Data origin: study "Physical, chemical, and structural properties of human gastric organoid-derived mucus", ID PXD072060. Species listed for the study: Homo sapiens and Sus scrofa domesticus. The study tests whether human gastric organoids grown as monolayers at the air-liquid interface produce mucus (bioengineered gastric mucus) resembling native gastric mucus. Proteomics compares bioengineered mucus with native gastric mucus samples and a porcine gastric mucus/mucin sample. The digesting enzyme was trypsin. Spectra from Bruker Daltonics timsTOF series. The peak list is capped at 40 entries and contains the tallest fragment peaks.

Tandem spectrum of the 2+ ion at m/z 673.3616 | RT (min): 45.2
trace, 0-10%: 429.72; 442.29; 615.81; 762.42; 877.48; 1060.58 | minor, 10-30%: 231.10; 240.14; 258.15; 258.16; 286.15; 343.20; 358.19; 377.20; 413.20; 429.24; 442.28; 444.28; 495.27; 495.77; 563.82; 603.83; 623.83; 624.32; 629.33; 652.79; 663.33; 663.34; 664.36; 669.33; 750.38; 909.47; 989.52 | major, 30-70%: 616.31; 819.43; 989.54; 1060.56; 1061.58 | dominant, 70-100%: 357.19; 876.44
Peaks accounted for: 876.44 y9; 357.19 b3; 1060.56 y11; 819.43 y8; 286.15 b2; 989.52 y10; 495.77 y10++ M+1; 231.10 internal TQ[+0.9840]; 664.36 p-H2O++; 495.27 y10++; 258.15 y2-H2O; 377.20 y3; 258.16 a2; 663.33 y6; 623.83 y12++; 429.72 y9-H2O++
Proposed peptide: VWALGGVNTATQ[+0.9840]K, probability 0.60; or VWALGGVN[+0.9840]TATQK, probability 0.35
Measured neutral mass: 1344.709 Da